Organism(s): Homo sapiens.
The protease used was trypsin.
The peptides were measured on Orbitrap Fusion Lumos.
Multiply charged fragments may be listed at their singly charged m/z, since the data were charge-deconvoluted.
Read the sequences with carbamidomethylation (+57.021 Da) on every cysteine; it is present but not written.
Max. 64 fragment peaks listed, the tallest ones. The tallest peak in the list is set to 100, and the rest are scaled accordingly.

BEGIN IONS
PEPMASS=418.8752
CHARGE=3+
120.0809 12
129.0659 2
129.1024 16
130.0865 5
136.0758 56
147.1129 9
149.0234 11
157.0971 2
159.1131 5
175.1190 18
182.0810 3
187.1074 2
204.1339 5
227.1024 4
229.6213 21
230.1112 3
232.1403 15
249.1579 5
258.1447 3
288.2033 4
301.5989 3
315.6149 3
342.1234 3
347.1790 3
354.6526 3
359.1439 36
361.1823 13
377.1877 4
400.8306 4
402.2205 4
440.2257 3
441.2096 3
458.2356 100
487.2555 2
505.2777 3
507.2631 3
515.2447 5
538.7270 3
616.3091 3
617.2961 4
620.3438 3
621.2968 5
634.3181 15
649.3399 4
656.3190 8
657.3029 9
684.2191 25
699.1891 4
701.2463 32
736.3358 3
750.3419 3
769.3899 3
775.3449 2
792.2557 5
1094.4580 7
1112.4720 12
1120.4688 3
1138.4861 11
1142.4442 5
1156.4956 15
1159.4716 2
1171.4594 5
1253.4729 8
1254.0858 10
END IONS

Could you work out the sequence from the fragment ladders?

Precursor neutral mass is 1253.604 Da (m/z 418.8752, charge state 3+).

y series | from C-terminus | start H2O + H+ (19.018):
y1 175.1190: +156.1012 = R
y2 232.1403: +57.0213 = G
y3 361.1823: +129.0420 = E
y4 458.2356: +97.0533 = P
y5 621.2968: +163.0612 = Y
y6 750.3419: +129.0451 = E
From the last y ion up to MH+: 504.27 = an open gap

b series, read from the N-terminus, starting from a proton (1.007):
b ion 505.2777: +504.2704 = an open gap
b ion 634.3181: +129.0404 = E

Result: <504.2704>EYPEGR, incomplete where a mass is shown.

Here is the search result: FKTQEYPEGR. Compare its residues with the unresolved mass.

FKTQ accounts for the 504.2704 gap (calc. 504.270).
Whole peptide: calculated 1253.604 Da, measured 1253.604.

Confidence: 99%
Annotated peaks: imm F 120.0809 | imm Y 136.0758 | y1 175.1190 | internal PE 227.1024 | y4^2+ 229.6213 | internal TQ 230.1112 | y2 232.1403 | y3 361.1823 | y4-H2O 440.2257 | y4-NH3 441.2096 | y4 458.2356 | b4 505.2777 | b5-H2O 616.3091 | b5-NH3 617.2961 | y5 621.2968 | b5 634.3181 | y6 750.3419